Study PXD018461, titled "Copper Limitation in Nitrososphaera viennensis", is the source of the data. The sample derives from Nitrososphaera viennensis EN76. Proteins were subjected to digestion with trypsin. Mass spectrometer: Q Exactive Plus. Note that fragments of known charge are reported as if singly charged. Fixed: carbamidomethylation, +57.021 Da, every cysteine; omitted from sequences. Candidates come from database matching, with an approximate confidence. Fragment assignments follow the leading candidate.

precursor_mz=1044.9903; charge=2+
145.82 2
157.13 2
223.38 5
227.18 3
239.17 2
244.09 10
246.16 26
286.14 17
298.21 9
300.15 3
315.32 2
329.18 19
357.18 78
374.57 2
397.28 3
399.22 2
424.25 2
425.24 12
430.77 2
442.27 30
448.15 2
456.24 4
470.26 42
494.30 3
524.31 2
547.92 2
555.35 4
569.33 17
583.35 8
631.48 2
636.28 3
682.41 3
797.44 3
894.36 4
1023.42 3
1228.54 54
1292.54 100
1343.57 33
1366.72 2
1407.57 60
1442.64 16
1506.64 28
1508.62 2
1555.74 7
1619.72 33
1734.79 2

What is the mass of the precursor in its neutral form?
It is 2087.966 Da, since (m/z − 1.00728) × 2 gives that value.

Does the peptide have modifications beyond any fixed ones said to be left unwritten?
Yep: oxidation on M17.

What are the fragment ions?
y2 at 246.16; y6 at 636.28; y8 at 894.36; y12 at 1292.54; y13 at 1407.57; y14 at 1506.64; y15 at 1619.72; b3 at 286.14; b4 at 357.18; b5 at 470.26; b6 at 583.35; b7 at 682.41; b8 at 797.44; y12-CH4SO at 1228.54; y13-CH4SO at 1343.57; y14-CH4SO at 1442.64; y15-CH4SO at 1555.74; a4 at 329.18; a5 at 442.27; a6 at 555.35; internal IL at 227.18; internal GDA at 244.09; internal AIL at 298.21; internal DAI at 300.15; internal AILV at 397.28; internal LVDP at 425.24

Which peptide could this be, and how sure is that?
IGDAILVDPTAEEEGAM[+15.9949]DAR
Confidence: 99%
Next best: -

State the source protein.
Exosome complex component Rrp42 (ecx2, A0A060HBQ2), residues 203 to 222.